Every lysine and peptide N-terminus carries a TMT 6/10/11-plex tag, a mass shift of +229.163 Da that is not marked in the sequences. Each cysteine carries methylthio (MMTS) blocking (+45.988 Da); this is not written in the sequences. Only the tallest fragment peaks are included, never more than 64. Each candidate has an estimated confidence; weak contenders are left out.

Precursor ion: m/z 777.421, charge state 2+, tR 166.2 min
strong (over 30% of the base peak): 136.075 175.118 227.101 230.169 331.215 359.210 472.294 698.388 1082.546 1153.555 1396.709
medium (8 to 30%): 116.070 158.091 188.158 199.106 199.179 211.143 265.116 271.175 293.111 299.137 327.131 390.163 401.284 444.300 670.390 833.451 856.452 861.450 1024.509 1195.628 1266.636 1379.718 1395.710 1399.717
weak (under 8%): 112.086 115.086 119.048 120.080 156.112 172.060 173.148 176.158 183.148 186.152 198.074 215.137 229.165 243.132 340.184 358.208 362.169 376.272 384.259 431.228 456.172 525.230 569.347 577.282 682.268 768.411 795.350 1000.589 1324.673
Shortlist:
- ELPEYYELIR (confident, 99%)
Modifications: only the fixed ones
Elemental formula: C70[13C]4H113N14[15N]O21
Calculated mass: 1552.8340 Da
Cleavages seen: 9 of 9
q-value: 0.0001
Neutral mass: 1552.827 Da
Interpreted peaks:
- immonium R-NH3, 112.086
- immonium Y, 136.075
- y1-NH3, 158.091
- y1, 175.118
- int(LP-CO), 183.148
- int(PE-CO), 199.106
- int(LP), 211.143
- int(EL-CO), 215.137
- int(PE), 227.101
- cleaved tag, 230.169
- int(EL), 243.132
- int(EY-CO), 265.116
- y2-NH3, 271.175
- int(EY), 293.111
- int(YY-CO), 299.137
- int(YY), 327.131
- a1, 331.215
- int(LPE), 340.184
- b1, 359.210
- y3-NH3, 384.259
- int(PEY), 390.163
- y3, 401.284
- a2, 444.300
- int(EYY), 456.172
- b2, 472.294
- b3, 569.347
- a4, 670.390
- int(PEYYE), 682.268
- b4, 698.388
- precursor-H2O^2, 768.411
- int(PEYYEL), 795.350
- a5, 833.451
- y6, 856.452
- b5, 861.450
- b6, 1024.509
- y8, 1082.546
- b7, 1153.555
- y9, 1195.628
- b8, 1266.636
- b9, 1379.718

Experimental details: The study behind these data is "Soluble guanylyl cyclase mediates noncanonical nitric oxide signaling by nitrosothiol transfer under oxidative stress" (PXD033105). The study's record names Mus musculus and Rattus norvegicus. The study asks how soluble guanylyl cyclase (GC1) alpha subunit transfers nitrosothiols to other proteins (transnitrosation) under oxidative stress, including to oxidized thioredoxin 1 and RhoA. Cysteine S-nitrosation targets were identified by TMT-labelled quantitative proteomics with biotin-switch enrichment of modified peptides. The protease here was trypsin. Instrument used: Q Exactive HF.